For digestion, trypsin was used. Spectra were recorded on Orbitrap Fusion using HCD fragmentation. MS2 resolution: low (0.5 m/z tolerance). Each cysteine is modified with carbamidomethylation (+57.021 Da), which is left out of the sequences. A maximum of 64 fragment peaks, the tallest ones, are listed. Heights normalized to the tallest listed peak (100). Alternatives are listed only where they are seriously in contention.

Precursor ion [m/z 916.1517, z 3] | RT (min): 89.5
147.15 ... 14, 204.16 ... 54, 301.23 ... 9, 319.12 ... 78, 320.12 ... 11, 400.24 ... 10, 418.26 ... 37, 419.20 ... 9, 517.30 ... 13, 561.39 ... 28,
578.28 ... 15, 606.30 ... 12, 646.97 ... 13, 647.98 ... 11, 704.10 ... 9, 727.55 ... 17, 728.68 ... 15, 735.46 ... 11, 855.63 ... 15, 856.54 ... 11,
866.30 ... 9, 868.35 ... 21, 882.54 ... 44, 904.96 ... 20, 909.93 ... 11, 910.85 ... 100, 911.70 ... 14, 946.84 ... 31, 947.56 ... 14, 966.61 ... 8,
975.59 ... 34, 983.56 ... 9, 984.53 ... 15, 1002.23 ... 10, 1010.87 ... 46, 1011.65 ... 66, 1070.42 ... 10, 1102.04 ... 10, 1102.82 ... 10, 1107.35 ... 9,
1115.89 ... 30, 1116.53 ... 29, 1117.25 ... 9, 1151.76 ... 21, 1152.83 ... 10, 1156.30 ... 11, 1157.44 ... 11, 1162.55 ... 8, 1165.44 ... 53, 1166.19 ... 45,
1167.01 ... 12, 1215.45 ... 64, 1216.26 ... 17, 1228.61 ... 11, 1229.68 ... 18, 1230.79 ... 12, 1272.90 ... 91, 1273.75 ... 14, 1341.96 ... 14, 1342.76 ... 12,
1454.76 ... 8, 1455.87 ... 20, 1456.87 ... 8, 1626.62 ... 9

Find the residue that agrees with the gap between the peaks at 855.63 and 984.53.
The spacing of 128.90 matches glutamate (E), whose residue mass is 129.04.

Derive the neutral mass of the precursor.
Mass (neutral) 2745.433 Da, computed as (m/z − 1.00728) × 3.

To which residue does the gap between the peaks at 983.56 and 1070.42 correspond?
The spacing of 86.86 matches serine (S), whose residue mass is 87.03.

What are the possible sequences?
(-17.03)-QLRPAWTFSTGLLNGHEGAPLVVDGK [very high, 99%]

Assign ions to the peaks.
147.15 (y1), 204.16 (y2), 319.12 (y3), 418.26 (y4), 517.30 (y5), 727.55 (y7), 855.63 (y9), 984.53 (y10), 561.39 (y11^2), 646.97 (y13^2), 882.54 (y18^2), 735.46 (b6), 983.56 (b8), 1070.42 (b9), 1228.61 (b11), 1454.76 (b13), 946.84 (b17^2), 1010.87 (b19^2), 1115.89 (b21^2), 1165.44 (b22^2), 301.23 (y3-18), 1156.30 (b22-18^2), 419.20 (y4+i)

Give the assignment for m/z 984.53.
It is y10 at m/z 984.53: the last 10 residues (EGAPLVVDGK), charge 1+.

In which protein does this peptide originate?
Methanol dehydrogenase, alpha subunit (mxaF, A0A1P8QPB7), residues 66 to 91 (other genes whose proteins hold it: 1).